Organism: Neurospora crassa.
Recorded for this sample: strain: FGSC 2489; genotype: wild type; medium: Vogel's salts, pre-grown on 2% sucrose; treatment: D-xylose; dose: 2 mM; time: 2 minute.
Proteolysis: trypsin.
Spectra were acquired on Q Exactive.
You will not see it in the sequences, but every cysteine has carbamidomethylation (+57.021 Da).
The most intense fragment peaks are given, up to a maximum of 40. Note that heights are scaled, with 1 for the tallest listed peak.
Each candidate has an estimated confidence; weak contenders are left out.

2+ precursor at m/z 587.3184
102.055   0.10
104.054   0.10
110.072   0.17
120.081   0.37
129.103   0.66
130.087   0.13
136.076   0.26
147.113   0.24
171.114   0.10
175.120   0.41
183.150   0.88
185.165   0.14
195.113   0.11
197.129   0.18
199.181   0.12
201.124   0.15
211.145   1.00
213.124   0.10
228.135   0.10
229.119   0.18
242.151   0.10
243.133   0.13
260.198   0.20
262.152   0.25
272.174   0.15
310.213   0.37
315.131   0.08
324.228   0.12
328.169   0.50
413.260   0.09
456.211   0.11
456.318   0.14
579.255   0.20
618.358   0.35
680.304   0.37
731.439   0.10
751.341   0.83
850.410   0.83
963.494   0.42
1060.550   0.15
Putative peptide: IPLVATGMESR
How sure: 99%
Monoisotopic mass: 1172.6223 Da
Precursor error: -0.1 ppm
Backbone bonds with an ion: 8 of 10
Precursor neutral mass: 1172.622 Da
Order not shown by the fragments: G7-E9
Assigned peaks:
| m/z | ion |
|---|---|
| 102.055 | imm. E |
| 104.054 | imm. M |
| 171.114 | internal-VA |
| 175.120 | y1 |
| 183.150 | a2 |
| 211.145 | b2 |
| 262.152 | y2 |
| 310.213 | internal-PLV |
| 324.228 | b3 |
| 579.255 | y5 |
| 680.304 | y6 |
| 751.341 | y7 |
| 850.410 | y8 |
| 963.494 | y9 |
| 1060.550 | y10 |